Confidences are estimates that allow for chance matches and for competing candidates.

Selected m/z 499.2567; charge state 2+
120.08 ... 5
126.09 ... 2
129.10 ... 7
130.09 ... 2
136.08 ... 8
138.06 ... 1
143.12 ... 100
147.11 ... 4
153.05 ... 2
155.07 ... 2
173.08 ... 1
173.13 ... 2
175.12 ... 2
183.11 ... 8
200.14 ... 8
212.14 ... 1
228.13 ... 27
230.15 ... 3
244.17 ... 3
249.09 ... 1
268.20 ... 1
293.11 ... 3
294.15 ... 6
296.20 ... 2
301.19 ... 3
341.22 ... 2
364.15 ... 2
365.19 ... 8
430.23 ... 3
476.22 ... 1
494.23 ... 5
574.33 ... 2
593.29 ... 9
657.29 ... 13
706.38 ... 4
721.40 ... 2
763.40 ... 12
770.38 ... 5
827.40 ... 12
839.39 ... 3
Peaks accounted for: 147.11 = y1; 294.15 = y2; 365.19 = y3; 494.23 = y4; 657.29 = y5; 770.38 = y6; 827.40 = y7; 228.13 = b2; 341.22 = b3; 129.10 = y1-18; 130.09 = y1-17; 230.15 = y2-64; 301.19 = y3-64; 430.23 = y4-64; 476.22 = y4-18; 593.29 = y5-64; 706.38 = y6-64; 763.40 = y7-64; 143.12 = a1; 200.14 = a2; 293.11 = internal-YE; 364.15 = internal-YEA; 136.08 = immonium Y
Candidate: [Carbamidomethyl]-LGIYEAM[Oxidation]K (0.85)
Modified residues: carbamidomethylation on the N-terminus and oxidation on M7
Molecular formula: C44H72N10O14S
Mass error: +3.8 ppm
Bond coverage: 7 of 7
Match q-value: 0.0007
Protein: Desmoplakin (DSP, P15924)
Species: Homo sapiens
Measured neutral mass: 996.499 Da
Order not shown by the fragments: none

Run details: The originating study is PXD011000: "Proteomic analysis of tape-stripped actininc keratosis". Taxonomy: Homo sapiens. The proteins were cleaved with trypsin. Precursors were fragmented using HCD; instrument: Q Exactive.